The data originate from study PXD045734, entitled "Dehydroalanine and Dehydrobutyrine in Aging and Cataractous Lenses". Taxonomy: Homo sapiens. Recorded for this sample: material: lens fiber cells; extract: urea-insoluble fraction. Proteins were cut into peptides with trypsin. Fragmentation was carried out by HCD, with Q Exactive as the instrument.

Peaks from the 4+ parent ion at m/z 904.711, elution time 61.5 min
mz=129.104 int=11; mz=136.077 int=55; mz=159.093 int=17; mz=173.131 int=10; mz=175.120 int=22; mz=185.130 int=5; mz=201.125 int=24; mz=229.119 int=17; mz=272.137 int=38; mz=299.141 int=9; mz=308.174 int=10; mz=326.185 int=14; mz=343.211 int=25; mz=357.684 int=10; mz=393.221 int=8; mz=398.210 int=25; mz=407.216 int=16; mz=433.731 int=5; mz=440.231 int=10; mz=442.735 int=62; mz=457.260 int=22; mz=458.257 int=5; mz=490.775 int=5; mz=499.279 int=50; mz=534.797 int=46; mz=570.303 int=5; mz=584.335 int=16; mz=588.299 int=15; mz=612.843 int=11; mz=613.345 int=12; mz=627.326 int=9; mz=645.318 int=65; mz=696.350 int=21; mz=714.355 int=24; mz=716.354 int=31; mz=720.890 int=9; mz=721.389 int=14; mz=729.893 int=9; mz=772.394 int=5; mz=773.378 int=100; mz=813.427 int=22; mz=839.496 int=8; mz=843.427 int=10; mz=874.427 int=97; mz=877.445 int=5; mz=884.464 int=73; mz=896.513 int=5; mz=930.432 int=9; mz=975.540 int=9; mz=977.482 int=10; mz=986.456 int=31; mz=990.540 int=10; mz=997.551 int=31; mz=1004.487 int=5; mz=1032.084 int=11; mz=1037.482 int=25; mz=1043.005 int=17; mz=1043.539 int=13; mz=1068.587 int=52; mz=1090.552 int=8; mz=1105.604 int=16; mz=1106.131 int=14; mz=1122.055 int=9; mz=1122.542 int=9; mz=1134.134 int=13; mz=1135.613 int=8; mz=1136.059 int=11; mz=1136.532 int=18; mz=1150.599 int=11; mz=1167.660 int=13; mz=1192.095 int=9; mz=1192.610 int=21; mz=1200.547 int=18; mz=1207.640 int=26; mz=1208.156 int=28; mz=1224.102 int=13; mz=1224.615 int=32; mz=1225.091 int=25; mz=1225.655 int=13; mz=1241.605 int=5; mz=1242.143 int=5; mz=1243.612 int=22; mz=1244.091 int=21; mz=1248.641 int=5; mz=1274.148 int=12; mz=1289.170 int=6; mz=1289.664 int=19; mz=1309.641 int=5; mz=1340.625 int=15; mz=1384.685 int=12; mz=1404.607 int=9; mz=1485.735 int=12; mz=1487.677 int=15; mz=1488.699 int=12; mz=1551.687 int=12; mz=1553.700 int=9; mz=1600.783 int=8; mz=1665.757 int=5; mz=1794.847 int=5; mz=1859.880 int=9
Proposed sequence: RN[Deamidated]GQLGSVALAVGFSLALGHLFGM[Oxidation]YYTGAGMNPAR isolated at M+2
Certainty: 0.90
Lower-ranked matches: none in contention
PTMs: deamidation on N2 and oxidation on M24
Chemical formula: C161H249N45O46S2
Theoretical neutral mass: 3612.7970 Da
Intensity explained: 71%
Bonds covered: 26 of 34
Source protein: Lens fiber major intrinsic protein (MIP, P30301)
Organism: Homo sapiens
Neutral mass: 3614.815 Da (M+2 peak)
Matched peaks: 175.120 is y1 +R, 343.211 is y3 +PA, 457.260 is y4 +N, 588.299 is y5 +M, 645.318 is y6 +G, 716.354 is y7 +A, 773.378 is y8 +G, 874.427 is y9 +T, 1037.482 is y10 +Y, 1200.547 is y11 +Y, 1404.607 is y13 +GM[Oxidation], 1551.687 is y14 +F, 1122.055 is y21(2+), 1224.102 is y23(2+) +GF, 272.137 is b2 +RN[Deamidated], 570.303 is b5 +GQL, 627.326 is b6 +G, 714.355 is b7 +S, 357.684 is b7(2+), 813.427 is b8 +V, 407.216 is b8(2+), 884.464 is b9 +A, 442.735 is b9(2+), 997.551 is b10 +L, 499.279 is b10(2+), 1068.587 is b11 +A, 534.797 is b11(2+), 1167.660 is b12 +V, 584.335 is b12(2+), 612.843 is b13(2+) +G, 729.893 is b15(2+) +FS, 975.540 is b20(2+), 1032.084 is b21(2+) +L, 1105.604 is b22(2+) +F, 1134.134 is b23(2+) +G, 1207.640 is b24(2+) +M[Oxidation], 1289.170 is b25(2+) +Y, 326.185 is y3-NH3, 440.231 is y4-NH3, 1487.677 is y14-CH4SO, 1794.847 is y17-CH4SO, 1192.095 is y23-CH4SO(2+), 1485.735 is y29-NH3(2+), 696.350 is b7-H2O, 398.210 is b8-H2O(2+), 433.731 is b9-H2O(2+), 720.890 is b15-H2O(2+), 721.389 is b15-NH3(2+), 173.131 is internal SL-CO, 185.130 is internal AL, 201.125 is internal SL, 308.174 is internal LGH, 136.077 is imm. Y, 613.345 is b13(2+)+i, 1289.664 is b25(2+)+i